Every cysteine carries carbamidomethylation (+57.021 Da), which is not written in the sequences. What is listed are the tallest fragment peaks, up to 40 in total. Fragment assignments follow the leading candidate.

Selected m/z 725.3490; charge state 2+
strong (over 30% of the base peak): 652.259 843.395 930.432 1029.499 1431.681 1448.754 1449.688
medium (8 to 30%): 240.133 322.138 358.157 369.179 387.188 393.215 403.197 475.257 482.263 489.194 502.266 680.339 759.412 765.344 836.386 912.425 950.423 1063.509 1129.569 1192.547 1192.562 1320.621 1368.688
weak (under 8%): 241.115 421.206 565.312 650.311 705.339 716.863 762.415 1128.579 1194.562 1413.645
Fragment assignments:
  930.432 y7
  1029.499 y8
  843.395 y6
  403.197 b4-H2O
  322.138 b3
  680.339 y5
  502.266 b5-H2O
  393.215 a4
  912.425 y7-H2O
  421.206 b4
  565.312 y4
  1128.579 y9
First choice: YGTVVSYDLNYR (confidence 90%)
Precursor mass error: -7.0 ppm
Share of listed intensity explained: 35%
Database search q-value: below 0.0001
From protein: 2-dehydro-3-deoxygluconokinase (CCNA_01563, A0A0H3C7R2)
Taxon: Caulobacter vibrioides

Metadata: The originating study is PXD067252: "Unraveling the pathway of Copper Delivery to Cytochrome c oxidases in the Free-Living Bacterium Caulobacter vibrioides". organism=Caulobacter vibrioides NA1000. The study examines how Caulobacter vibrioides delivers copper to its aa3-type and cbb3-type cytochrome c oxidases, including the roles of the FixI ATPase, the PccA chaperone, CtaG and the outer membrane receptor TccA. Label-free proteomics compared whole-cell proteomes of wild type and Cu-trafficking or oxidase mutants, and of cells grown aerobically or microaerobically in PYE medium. Recorded for this sample: strain: NA1000; material: whole cells. The digestion used trypsin. Acquired on timsTOF Pro.